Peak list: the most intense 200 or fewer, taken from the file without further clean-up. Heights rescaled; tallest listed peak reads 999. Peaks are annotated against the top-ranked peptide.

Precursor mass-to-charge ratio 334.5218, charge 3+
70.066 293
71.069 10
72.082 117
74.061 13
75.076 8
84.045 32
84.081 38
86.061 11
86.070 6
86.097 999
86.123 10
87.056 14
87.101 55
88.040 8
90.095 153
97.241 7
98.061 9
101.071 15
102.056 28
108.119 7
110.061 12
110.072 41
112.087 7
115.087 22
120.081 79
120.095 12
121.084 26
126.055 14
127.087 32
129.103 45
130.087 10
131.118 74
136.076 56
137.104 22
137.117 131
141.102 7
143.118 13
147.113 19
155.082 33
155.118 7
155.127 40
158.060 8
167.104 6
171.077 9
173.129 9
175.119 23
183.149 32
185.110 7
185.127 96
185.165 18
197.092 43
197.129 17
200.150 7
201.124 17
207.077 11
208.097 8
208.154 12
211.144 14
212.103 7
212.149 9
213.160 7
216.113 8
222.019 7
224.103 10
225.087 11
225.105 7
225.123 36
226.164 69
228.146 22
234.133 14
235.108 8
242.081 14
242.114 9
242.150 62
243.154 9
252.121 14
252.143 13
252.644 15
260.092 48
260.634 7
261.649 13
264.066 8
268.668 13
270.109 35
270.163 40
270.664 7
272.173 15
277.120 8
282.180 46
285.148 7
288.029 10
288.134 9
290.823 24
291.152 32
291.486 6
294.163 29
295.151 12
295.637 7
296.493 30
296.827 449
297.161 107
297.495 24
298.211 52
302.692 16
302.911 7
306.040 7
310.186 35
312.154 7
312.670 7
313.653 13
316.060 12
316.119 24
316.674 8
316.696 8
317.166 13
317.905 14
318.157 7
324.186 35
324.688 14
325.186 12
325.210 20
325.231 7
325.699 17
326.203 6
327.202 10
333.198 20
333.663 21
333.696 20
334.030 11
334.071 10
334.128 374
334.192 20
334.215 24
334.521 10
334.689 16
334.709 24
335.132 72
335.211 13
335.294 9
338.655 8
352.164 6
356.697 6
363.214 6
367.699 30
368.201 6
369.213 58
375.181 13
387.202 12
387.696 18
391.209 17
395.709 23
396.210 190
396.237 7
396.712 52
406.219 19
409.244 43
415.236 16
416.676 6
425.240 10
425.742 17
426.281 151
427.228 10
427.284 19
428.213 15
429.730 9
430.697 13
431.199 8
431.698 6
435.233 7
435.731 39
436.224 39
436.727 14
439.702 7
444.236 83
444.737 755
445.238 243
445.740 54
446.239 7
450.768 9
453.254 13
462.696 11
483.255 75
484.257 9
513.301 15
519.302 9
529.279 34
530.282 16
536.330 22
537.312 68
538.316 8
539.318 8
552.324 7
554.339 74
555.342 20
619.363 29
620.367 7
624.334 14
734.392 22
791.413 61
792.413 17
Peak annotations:
- 185.13: y1
- 282.18: y2
- 369.21: y3
- 185.11: y3(2+)
- 483.26: y4
- 619.36: y5
- 310.19: y5(2+)
- 734.39: y6
- 367.70: y6(2+)
- 791.41: y7
- 396.21: y7(2+)
- 444.74: y8(2+)
- 296.83: y8(3+)
- 211.14: b2
- 519.30: b5
- 387.20: y7-H2O(2+)
- 387.70: y7-NH3(2+)
- 435.73: y8-H2O(2+)
- 436.22: y8-NH3(2+)
- 183.15: a2
- 334.52: parent(3+)
- 127.09: internal-PG-CO
- 155.08: internal-PG
- 252.14: internal-DK[+8.0142]
- 270.11: internal-PGD
- 406.22: internal-PGDK[+8.0142]
- 70.07: imm. P
- 86.10: imm. L/I
- 87.06: imm. N
- 88.04: imm. D
- 71.07: imm. P M+1
- 87.10: imm. L/I M+1
- 297.16: y8(3+) M+1
- 297.50: y8(3+) M+2
- 368.20: y6(2+) M+1
- 396.71: y7(2+) M+1
- 436.73: y8-NH3(2+) M+1
- 445.24: y8(2+) M+1
- 445.74: y8(2+) M+2
- 446.24: y8(2+) M+3
- 484.26: y4 M+1
- 620.37: y5 M+1
- 792.41: y7 M+1
ID: LPGDK[+8.0142]NSPR[+10.0083]
Assignment confidence: 99%
Lower-ranked matches: none
Modifications: a heavy SILAC label on K5 and a heavy SILAC label on R9 | Monoisotopic mass: 1000.5421 Da | Intensity explained: 52% | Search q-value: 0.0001 | Protein match: Large subunit GTPase 1 homolog (Ns3, Q9W590) | Organism: Drosophila melanogaster | Measured neutral mass: 1000.544 Da

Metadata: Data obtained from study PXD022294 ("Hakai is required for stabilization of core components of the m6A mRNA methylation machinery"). The sample originates from Drosophila melanogaster. Sample details: strain: S2R+; material: cells; silac mix: Hakai knockdown (heavy) vs lacZ control knockdown (light), forward. Proteolysis was carried out with trypsin. Acquisition details: instrument Q Exactive Plus, fragmentation HCD.